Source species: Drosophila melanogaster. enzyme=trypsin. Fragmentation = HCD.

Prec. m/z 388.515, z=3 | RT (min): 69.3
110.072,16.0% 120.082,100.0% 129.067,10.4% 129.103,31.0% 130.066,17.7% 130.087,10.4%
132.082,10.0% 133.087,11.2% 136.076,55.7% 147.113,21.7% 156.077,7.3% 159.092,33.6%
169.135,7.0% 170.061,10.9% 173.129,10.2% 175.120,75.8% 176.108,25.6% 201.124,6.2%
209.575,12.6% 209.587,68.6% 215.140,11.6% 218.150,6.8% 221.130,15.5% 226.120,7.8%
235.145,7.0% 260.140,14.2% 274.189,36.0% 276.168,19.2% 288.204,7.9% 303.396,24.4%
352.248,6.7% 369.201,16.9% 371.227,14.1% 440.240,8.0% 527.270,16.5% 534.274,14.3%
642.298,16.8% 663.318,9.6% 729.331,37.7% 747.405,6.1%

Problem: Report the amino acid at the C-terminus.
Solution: Arginine, written R.

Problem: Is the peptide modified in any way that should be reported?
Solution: No modifications to list.

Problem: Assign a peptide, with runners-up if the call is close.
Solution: FTWSDSAGHR (very strong, 99%)

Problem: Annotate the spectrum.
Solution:
* 175.120 = y1
* 369.201 = y3
* 440.240 = y4
* 527.270 = y5
* 642.298 = y6
* 729.331 = y7
* 221.130 = a2
* 129.067 = int AG
* 110.072 = H immonium
* 120.082 = F immonium
* 159.092 = W immonium

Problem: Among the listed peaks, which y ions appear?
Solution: y1, y3, y4, y5, y6 and y7.

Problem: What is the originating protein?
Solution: GH12359p (Dmel\CG16953, Q9VDK9), residues 64 to 73.

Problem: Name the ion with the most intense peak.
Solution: mz=120.082; ion=F immonium; description=the immonium ion of phenylalanine